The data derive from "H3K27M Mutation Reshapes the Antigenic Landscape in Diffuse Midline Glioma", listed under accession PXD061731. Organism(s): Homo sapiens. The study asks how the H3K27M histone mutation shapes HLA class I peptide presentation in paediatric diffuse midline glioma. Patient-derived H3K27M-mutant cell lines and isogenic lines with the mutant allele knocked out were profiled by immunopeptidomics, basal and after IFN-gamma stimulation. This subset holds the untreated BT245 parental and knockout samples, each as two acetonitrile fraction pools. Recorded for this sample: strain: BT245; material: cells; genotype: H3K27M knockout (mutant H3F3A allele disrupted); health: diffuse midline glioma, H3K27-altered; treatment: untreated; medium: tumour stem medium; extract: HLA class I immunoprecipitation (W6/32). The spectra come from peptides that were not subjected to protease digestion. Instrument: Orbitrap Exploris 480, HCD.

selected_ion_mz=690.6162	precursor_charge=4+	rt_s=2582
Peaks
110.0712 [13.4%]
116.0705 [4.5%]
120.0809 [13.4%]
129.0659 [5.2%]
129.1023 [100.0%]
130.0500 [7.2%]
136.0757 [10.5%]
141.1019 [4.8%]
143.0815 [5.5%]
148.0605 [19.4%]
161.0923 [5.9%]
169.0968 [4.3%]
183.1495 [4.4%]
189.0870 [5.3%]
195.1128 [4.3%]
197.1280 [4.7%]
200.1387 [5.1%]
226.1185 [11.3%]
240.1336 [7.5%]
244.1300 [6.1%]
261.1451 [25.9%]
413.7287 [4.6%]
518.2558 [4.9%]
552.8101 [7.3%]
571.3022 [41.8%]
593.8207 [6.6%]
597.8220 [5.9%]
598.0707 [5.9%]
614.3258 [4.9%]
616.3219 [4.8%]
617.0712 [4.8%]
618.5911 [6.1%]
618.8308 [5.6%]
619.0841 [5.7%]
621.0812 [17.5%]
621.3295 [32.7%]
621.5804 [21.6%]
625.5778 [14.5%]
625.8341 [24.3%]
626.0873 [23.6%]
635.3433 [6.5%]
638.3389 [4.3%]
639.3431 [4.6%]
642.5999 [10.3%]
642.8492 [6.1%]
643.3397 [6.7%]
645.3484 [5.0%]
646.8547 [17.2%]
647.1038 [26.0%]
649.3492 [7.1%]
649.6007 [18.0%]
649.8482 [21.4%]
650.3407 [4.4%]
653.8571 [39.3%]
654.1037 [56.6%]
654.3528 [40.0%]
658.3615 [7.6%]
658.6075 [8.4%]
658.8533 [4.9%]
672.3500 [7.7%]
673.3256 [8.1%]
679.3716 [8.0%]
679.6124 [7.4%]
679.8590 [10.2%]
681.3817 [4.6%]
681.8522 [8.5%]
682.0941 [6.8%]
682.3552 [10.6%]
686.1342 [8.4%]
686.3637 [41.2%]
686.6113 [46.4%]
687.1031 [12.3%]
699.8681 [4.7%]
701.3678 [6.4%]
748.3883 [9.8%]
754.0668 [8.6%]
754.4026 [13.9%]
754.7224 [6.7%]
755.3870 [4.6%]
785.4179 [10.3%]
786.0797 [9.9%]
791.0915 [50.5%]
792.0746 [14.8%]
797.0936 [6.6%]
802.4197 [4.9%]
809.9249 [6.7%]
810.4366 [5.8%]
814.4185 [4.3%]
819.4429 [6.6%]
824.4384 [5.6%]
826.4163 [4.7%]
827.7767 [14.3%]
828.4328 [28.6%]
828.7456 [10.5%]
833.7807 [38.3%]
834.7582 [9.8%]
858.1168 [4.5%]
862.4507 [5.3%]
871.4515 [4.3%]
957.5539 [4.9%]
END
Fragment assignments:
mz,ion
791.0915,b_21³⁺
686.6113,p-NH3⁴⁺ iso1
571.3022,b_10²⁺
686.3637,p-NH3⁴⁺
833.7807,b_22³⁺
828.4328,b_14²⁺
261.1451,y_2
148.0605,y_1
120.0809,imm. F
748.3883,b_20³⁺
672.3500,y_12-H2O²⁺
552.8101,y_10²⁺
130.0500,y_1-H2O
809.9249,y_14²⁺
635.3433,b_11²⁺
161.0923,a_2
189.0870,b_2
645.3484,y_17³⁺
957.5539,y_9
699.8681,b_12²⁺
413.7287,b_7²⁺
755.3870,b_13-NH3²⁺
871.4515,b_23³⁺
Call: STPVRREVTDKEQEFAARAAKQLE (90%)
Precursor mass error: -0.2 ppm; Matched intensity: 30%; Bond coverage: 11 of 23; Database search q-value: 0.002; Source protein: Band 4.1-like protein 3 (EPB41L3, Q9Y2J2); Location: 55-78